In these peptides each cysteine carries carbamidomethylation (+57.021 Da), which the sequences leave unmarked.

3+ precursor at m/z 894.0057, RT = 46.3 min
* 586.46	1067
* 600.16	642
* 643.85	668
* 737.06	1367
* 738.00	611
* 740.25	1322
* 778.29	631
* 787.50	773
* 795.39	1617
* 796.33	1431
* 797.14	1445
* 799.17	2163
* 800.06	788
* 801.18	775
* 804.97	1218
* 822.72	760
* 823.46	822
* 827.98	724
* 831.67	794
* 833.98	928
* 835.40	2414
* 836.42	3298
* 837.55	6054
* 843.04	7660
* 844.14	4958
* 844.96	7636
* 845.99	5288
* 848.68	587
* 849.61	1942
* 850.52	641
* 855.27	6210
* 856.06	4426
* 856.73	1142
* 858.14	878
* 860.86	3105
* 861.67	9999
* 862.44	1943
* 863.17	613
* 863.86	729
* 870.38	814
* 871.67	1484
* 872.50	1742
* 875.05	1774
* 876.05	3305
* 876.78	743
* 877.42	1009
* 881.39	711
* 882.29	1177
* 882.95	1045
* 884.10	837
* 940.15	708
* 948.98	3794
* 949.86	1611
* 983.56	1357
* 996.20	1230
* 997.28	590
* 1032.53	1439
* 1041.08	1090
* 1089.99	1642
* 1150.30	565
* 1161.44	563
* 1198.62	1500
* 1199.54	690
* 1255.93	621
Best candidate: GLNGCDS(ph)PDPDADDSVGHSPESEDK
Chance of being right: 0.99
PTMs: phosphorylation on S7
Formula: C102H155N30O51PS
Monoisotopic mass: 2678.9916 Da
Bond coverage: 11 of 24
Protein: Myocyte-specific enhancer factor 2C (Mef2c, Q8CFN5)
Location: 92-116
Protein's organism: Mus musculus
Observed mass: 2678.995 Da
Annotated peaks:
* 586.46	1067 y11++
* 600.16	642 b6-NH3
* 643.85	668 y12++
* 737.06	1367 y14++
* 738.00	611 ?
* 740.25	1322 ?
* 778.29	631 ?
* 787.50	773 ?
* 795.39	1617 ?
* 796.33	1431 ?
* 797.14	1445 ?
* 799.17	2163 ?
* 800.06	788 ?
* 801.18	775 ?
* 804.97	1218 ?
* 822.72	760 ?
* 823.46	822 ?
* 827.98	724 b17-H3PO4++
* 831.67	794 ?
* 833.98	928 ?
* 835.40	2414 ?
* 836.42	3298 ?
* 837.55	6054 y23+++
* 843.04	7660 y16++
* 844.14	4958 ?
* 844.96	7636 ?
* 845.99	5288 ?
* 848.68	587 ?
* 849.61	1942 ?
* 850.52	641 ?
* 855.27	6210 ?
* 856.06	4426 ?
* 856.73	1142 ?
* 858.14	878 ?
* 860.86	3105 ?
* 861.67	9999 parent-H3PO4+++
* 862.44	1943 ?
* 863.17	613 ?
* 863.86	729 ?
* 870.38	814 ?
* 871.67	1484 ?
* 872.50	1742 ?
* 875.05	1774 ?
* 876.05	3305 ?
* 876.78	743 b17++
* 877.42	1009 ?
* 881.39	711 b8
* 882.29	1177 ?
* 882.95	1045 ?
* 884.10	837 ?
* 940.15	708 ?
* 948.98	3794 y18++
* 949.86	1611 ?
* 983.56	1357 y19-H3PO4++
* 996.20	1230 b9
* 997.28	590 b9 isotope
* 1032.53	1439 y19++
* 1041.08	1090 y20-H3PO4++
* 1089.99	1642 y20++
* 1150.30	565 ?
* 1161.44	563 ?
* 1198.62	1500 y22++
* 1199.54	690 ?
* 1255.93	621 ?

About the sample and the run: Material from Mus musculus was analysed. Recorded for this sample: material: hippocampus; time: 9 months of age; extract: TiO2-enriched phosphopeptides. Protease used: trypsin. The mass spectrometer used was LTQ Orbitrap Elite, with CID as the fragmentation method. Low-resolution MS/MS; allow 0.5 m/z on fragment masses.